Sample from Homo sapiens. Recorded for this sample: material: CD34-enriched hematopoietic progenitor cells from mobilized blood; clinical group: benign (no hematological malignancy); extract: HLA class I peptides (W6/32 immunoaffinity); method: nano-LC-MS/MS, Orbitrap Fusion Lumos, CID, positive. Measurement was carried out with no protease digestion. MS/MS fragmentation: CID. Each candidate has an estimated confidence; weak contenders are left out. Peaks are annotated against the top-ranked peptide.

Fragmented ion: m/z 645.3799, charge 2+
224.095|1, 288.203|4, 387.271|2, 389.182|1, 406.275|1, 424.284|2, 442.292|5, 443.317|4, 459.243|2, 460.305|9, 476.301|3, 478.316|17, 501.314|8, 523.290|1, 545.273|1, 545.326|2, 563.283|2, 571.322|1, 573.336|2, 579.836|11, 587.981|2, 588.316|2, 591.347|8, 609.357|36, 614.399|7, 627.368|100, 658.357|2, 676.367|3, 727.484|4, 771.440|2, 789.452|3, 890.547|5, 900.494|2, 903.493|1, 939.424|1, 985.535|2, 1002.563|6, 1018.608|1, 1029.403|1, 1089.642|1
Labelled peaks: y(2)+ (288.203); y(3)+ (387.271); y(4)+ (501.314); y(5)+ (614.399); y(6)+ (727.484); y(7)+ (890.547); y(8)+ (1018.608); y(9)+ (1089.642); y(9)++ (545.326); b(5)+ (563.283); b(6)+ (676.367); b(7)+ (789.452); b(8)+ (903.493); b(9)+ (1002.563); b(10)++ (579.836); b(5)-H2O+ (545.273); b(6)-H2O+ (658.357); b(7)-H2O+ (771.440); b(9)-NH3+ (985.535); b(10)-NH3++ (571.322)
Likeliest peptide: SLAQYLINVRL (0.99)
Molecular formula: C59H100N16O16
Theoretical neutral mass: 1288.7503 Da
Mass error: -3.9 ppm
Matched intensity: 25%
Bonds covered: 9 of 10
Protein: Poly(rC)-binding protein 2 (PCBP2, Q15366)
Residues: 345-355
Species: Homo sapiens
Observed mass: 1288.745 Da